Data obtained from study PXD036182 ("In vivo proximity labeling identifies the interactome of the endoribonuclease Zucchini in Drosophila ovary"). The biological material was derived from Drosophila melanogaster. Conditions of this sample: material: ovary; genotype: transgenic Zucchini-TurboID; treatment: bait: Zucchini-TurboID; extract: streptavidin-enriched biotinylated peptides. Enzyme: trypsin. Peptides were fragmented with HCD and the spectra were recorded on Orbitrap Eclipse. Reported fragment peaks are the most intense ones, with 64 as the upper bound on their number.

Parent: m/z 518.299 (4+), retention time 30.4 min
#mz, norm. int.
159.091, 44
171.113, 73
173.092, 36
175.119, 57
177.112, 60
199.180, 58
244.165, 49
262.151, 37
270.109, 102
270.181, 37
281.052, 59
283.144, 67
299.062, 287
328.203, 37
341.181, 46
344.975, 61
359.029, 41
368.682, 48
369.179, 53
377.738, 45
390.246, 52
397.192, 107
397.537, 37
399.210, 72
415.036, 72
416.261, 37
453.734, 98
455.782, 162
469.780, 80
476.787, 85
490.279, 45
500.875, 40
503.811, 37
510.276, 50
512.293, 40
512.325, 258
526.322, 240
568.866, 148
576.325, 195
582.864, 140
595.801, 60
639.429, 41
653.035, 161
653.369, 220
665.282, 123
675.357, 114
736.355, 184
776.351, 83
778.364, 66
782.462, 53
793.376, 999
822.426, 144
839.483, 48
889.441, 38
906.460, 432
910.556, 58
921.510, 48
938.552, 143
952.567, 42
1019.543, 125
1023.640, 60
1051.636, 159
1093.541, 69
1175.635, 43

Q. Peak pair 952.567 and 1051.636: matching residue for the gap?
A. For a gap of 99.069, the match is valine (V), with residue mass 99.068.

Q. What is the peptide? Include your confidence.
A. IGNQKRVVGVLLGC[Carbamidomethyl]WRSK
Probability correct: 99%

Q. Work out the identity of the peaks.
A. 159.09: Imm-W, 171.11: b2, 262.15: b5-18^2, 270.18: int(GVL), 368.68: y5^2, 390.25: y3, 397.19: y6^2, 453.73: y7^2, 476.79: b9^2, 510.28: y8^2, 526.32: b10^2, 576.33: y4, 582.86: b11^2, 653.04: y17^3, 653.37: y17^3+i, 736.36: y5, 776.35: y6-17, 793.38: y6, 889.44: y7-17, 906.46: y7, 952.57: b9, 1019.54: y8, 1023.64: a10, 1051.64: b10, 1175.64: y10

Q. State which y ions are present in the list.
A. y3, y4, y5, y6, y7, y8, y10 and y17.

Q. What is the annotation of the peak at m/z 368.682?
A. The signal at m/z 368.682 is annotated y5^2: the last 5 residues (CWRSK), charge 2+.

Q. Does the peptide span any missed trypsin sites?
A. missed=3; after K5, R6 and R16.

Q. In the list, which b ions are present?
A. b2, b9, b10 and b11.